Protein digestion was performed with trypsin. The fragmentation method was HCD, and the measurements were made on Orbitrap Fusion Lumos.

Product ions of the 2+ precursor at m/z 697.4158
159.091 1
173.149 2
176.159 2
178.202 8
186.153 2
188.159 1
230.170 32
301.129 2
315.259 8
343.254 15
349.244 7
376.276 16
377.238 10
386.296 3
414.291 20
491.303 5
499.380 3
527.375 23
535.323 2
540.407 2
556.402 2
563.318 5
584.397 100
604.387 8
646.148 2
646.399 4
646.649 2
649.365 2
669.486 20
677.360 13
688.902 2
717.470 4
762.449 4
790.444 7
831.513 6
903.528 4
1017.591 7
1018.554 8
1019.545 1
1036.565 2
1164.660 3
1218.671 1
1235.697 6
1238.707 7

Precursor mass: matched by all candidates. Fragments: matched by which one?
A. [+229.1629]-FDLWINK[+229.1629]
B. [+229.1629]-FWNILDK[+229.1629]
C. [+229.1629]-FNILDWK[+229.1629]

B fits best. Matched b and y ions: 4 for A, 12 for B and 4 for C.

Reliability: secure, 99%
Labelled peaks: 159.091 = immonium W; 230.170 = cleaved tag; 349.244 = a1; 376.276 = y1; 377.238 = b1; 491.303 = y2; 535.323 = a2; 563.318 = b2; 604.387 = y3; 649.365 = a3; 677.360 = b3; 688.902 = p-NH3++; 717.470 = y4; 762.449 = a4; 790.444 = b4; 831.513 = y5; 903.528 = b5; 1017.591 = y6; 1018.554 = b6